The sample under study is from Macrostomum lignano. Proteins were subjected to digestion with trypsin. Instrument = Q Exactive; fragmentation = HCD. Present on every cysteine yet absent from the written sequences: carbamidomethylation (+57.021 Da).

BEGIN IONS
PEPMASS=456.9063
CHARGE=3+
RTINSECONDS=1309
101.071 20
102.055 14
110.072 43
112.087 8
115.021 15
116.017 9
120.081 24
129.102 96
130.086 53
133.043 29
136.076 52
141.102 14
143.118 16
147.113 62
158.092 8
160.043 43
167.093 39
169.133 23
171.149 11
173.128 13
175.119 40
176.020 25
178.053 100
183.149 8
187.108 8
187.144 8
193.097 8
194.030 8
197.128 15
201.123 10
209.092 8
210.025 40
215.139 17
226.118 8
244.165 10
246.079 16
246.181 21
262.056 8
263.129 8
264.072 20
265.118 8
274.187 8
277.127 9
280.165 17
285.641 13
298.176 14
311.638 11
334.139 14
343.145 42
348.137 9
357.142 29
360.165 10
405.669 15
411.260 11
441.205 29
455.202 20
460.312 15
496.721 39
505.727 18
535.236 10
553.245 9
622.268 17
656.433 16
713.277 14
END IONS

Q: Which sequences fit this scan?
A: HRDGSCPVTLVK (99%)

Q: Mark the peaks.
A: 110.07 is immonium H | 112.09 is immonium R-NH3 | 129.10 is y1-H2O | 130.09 is y1-NH3 | 133.04 is immonium C(cam) | 147.11 is y1 | 246.18 is y2 | 277.13 is b5++ | 280.17 is int(PVT-H2O) | 298.18 is int(PVT) | 348.14 is b6-H2O++ | 357.14 is b6++ | 405.67 is b7++ | 411.26 is int(PVTL) | 455.20 is b8++ | 460.31 is y4 | 496.72 is b9-H2O++ | 505.73 is b9++ | 535.24 is b5-H2O | 553.25 is b5 | 656.43 is y6 | 713.28 is b6

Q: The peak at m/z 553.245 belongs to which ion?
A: The peak at m/z 553.245 is assigned to b5, which represents the first 5 residues (HRDGS), charge 1+.

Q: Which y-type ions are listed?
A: y1, y2, y4 and y6.

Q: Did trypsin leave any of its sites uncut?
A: The enzyme failed to cut after R2, giving a count of 1.